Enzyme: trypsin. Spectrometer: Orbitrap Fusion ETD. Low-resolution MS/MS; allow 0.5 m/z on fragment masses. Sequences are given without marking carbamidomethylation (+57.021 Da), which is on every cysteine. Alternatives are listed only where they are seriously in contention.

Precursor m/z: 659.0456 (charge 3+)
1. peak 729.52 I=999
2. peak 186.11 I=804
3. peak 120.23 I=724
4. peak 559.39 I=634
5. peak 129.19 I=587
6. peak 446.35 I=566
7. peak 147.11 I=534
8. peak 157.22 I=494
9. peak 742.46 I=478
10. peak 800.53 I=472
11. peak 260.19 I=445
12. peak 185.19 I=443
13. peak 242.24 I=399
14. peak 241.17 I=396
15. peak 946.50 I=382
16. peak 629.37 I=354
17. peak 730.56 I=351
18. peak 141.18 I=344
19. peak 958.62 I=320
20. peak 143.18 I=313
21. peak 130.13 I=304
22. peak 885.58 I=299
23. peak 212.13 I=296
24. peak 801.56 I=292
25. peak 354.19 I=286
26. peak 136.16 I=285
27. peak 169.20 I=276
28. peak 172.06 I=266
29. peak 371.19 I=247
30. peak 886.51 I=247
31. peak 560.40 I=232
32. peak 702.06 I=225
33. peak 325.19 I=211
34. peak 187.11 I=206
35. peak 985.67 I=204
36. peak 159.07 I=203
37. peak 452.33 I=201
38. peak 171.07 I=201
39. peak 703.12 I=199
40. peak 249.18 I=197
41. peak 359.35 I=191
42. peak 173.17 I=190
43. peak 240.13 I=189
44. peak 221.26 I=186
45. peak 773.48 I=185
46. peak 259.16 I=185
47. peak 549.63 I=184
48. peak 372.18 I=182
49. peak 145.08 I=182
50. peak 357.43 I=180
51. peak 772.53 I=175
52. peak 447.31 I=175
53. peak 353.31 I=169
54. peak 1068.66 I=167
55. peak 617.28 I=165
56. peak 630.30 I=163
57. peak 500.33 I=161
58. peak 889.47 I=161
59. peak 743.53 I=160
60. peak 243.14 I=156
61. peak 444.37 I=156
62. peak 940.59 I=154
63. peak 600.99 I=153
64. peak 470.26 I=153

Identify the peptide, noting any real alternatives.
1. NGSLKEIFGAGTAAVISVIK, 0.99

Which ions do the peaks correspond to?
[(120.23, "immonium F"), (129.19, "y1-H2O"), (147.11, "y1"), (172.06, "b2"), (242.24, "y2-H2O"), (259.16, "b3"), (260.19, "y2"), (354.19, "b4-H2O"), (359.35, "y3"), (446.35, "y4"), (447.31, "y4 isotope"), (500.33, "b5"), (559.39, "y5"), (560.40, "y5 isotope"), (617.28, "y13++"), (629.37, "b6"), (630.30, "b6 isotope"), (729.52, "y7"), (730.56, "y7 isotope"), (742.46, "b7"), (743.53, "b7 isotope"), (800.53, "y8"), (801.56, "y8 isotope"), (889.47, "b8"), (940.59, "y10-H2O"), (946.50, "b9"), (958.62, "y10"), (1068.66, "y12-H2O")]

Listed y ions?
y1, y2, y3, y4, y5, y7, y8, y10 and y13.

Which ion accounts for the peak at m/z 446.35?
m/z 446.35 is y4: the last 4 residues (SVIK), charge 1+.